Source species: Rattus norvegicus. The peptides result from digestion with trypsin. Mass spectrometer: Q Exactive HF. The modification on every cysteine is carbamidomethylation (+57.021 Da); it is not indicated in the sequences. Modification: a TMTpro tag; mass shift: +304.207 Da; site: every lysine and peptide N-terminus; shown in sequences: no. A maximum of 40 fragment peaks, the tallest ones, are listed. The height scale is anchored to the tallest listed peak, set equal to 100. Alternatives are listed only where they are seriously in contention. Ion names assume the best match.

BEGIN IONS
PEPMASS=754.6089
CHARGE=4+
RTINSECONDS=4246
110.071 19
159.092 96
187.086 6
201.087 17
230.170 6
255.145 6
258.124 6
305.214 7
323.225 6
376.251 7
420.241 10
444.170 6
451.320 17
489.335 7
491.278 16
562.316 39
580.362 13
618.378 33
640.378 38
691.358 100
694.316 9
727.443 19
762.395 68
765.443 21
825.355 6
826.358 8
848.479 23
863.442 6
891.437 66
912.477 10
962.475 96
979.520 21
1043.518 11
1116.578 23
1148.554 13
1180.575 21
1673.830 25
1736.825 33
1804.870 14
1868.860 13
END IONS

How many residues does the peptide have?
Its length is 21 residues.

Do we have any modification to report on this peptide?
Yes, the peptide bears oxidation on M17.

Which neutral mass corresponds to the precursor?
Mass (neutral) 3014.406 Da, computed as (m/z − 1.00728) × 4.

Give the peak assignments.
110.071 [immonium H] | 159.092 [immonium W] | 201.087 [internal AE] | 258.124 [internal AW] | 305.214 [cleaved tag] | 420.241 [b1] | 444.170 [internal GEQE] | 451.320 [y1] | 491.278 [b2] | 562.316 [b3] | 580.362 [y2] | 691.358 [b4] | 762.395 [b5] | 765.443 [y4] | 848.479 [y5-CH4SO] | 863.442 [a6] | 891.437 [b6] | 912.477 [y5] | 962.475 [b7] | 979.520 [y6-CH4SO] | 1043.518 [y6] | 1116.578 [y7-CH4SO] | 1148.554 [b8] | 1180.575 [y7] | 1736.825 [y12]

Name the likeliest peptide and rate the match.
DAAEAEAWMGEQELHMM[Oxidation]GQEK
Confidence in the match: 0.98

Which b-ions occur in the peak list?
b1, b2, b3, b4, b5, b6, b7 and b8.

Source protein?
Spectrin beta chain, non-erythrocytic 2 (Sptbn2, Q9QWN8), residues 1596 to 1616.

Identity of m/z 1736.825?
Identity of m/z 1736.825: y12 - the last 12 residues (GEQELHMMGQEK), charge 1+.